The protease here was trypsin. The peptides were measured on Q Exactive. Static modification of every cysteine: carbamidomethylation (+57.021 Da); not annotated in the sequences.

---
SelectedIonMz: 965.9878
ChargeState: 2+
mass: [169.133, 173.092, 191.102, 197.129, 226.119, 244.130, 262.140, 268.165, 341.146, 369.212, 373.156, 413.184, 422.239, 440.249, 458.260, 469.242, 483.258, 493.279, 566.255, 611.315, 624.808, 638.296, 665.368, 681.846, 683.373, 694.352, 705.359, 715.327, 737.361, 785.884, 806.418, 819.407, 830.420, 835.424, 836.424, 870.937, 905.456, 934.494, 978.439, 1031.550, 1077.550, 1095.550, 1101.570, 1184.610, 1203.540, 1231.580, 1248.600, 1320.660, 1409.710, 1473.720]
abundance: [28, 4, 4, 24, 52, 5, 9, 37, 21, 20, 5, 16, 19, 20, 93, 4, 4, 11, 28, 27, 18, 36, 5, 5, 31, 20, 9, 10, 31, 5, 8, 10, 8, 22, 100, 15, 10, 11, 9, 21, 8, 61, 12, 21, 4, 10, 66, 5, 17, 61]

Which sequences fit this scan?
- AAKPDQPQPPAM(ox)PQPVATA - 99%

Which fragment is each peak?
169.133 internal PV-CO, 173.092 y2-H2O+, 191.102 y2+, 197.129 internal PV, 226.119 internal QP, 244.130 y3-H2O+, 262.140 y3+, 268.165 internal PVA, 341.146 internal PDQ, 369.212 internal PVAT, 373.156 internal M(ox)PQ, 413.184 internal PPAM(ox), 422.239 internal PQPV, 440.249 y5-H2O+, 458.260 y5+, 469.242 internal KPDQ, 483.258 b5+, 493.279 internal PQPVA, 566.255 internal PDQPQ, 611.315 b6+, 624.808 b12++, 638.296 internal PQPPAM(ox), 665.368 y7-H2O+, 683.373 y7+, 737.361 b14++, 785.884 b15++, 819.407 b8-NH3+, 830.420 y8+, 835.424 b16++, 836.424 b8+, 870.937 b17++, 934.494 y10-CH4SO+, 1031.550 y11-CH4SO+, 1077.550 y11-H2O+, 1095.550 y11+, 1101.570 b11+, 1184.610 b12-CH4SO+, 1231.580 b12-NH3+, 1248.600 b12+, 1320.660 y13+, 1409.710 b14-CH4SO+, 1473.720 b14+

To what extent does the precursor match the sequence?
Referenced to the computed m/z of 965.9882, the error is -0.4 ppm.

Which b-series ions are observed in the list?
b5, b6, b8, b11, b12, b14, b15, b16 and b17.